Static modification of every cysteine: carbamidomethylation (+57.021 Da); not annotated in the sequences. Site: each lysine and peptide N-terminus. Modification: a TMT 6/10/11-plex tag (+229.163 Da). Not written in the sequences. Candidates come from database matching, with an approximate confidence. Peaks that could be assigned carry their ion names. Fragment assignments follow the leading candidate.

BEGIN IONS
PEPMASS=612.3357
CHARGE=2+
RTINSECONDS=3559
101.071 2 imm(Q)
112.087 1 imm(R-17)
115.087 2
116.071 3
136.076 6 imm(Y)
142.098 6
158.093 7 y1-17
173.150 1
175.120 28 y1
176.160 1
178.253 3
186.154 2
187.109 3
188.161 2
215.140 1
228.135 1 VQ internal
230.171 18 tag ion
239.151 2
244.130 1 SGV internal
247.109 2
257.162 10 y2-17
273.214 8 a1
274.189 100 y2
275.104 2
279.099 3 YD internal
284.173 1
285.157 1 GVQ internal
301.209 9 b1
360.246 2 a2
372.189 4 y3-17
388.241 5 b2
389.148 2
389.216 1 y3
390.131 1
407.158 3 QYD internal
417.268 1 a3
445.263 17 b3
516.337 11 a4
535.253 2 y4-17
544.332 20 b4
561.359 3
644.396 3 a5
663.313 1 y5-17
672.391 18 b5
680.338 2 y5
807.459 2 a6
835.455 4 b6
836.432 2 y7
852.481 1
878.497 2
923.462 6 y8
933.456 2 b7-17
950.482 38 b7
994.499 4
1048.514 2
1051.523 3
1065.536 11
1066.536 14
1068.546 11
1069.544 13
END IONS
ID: ASGVQYDVR
Probability correct: 0.99
Modified residues: only the fixed ones; Precursor mass error: +4.9 ppm; Share of listed intensity explained: 78%; Bonds covered: 8 of 8; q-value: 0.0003; Taxon: Desulfitobacterium hafniense

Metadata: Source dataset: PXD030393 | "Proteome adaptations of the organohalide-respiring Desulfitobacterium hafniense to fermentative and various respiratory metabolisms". Organism: Desulfitobacterium hafniense DCB-2. Experimental condition: strain: DCB-2; material: cells; extract: OFF-Gel peptide fraction; fraction: 03. Cleaved with trypsin. The mass spectrometer used was Orbitrap Fusion Lumos, with HCD as the fragmentation method.